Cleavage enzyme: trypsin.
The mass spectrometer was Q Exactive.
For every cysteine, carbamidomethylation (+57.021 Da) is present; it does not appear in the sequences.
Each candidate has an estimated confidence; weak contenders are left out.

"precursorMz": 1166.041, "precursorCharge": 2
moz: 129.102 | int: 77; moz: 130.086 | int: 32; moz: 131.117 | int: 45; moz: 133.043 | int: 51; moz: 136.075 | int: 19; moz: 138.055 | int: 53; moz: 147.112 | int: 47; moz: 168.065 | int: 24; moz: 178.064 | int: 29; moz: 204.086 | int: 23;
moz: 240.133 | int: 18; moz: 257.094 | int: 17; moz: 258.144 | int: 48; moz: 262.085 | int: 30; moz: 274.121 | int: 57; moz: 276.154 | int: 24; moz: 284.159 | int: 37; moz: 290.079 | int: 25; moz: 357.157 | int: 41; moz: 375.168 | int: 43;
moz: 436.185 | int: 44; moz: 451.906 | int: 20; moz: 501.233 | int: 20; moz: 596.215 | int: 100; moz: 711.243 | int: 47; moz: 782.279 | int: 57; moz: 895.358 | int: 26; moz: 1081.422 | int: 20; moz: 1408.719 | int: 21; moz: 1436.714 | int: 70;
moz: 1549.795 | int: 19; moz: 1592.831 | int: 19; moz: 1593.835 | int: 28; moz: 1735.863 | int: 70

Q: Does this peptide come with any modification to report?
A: No, there is none to report.

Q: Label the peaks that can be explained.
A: 147.112 y1 | 276.154 y2 | 436.185 y3 | 596.215 y4 | 711.243 y5 | 782.279 y6 | 895.358 y7 | 1081.422 y9 | 274.121 b2 | 375.168 b3 | 1436.714 b13 | 1549.795 b14 | 1735.863 b16 | 129.102 y1-H2O | 130.086 y1-NH3 | 258.144 y2-H2O | 357.157 b3-H2O | 1408.719 a13 | 262.085 int. CT | 290.079 int. CE | 133.043 immonium C(cam) | 136.075 immonium Y

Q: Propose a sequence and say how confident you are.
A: LCTVATLRATYGELADCCEK, 99%

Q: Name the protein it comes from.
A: Albumin (ALB, P35747), residues 98 to 117.

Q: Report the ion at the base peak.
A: The peak at m/z 596.215 is assigned to y4, which represents the last 4 residues (CCEK), charge 1+.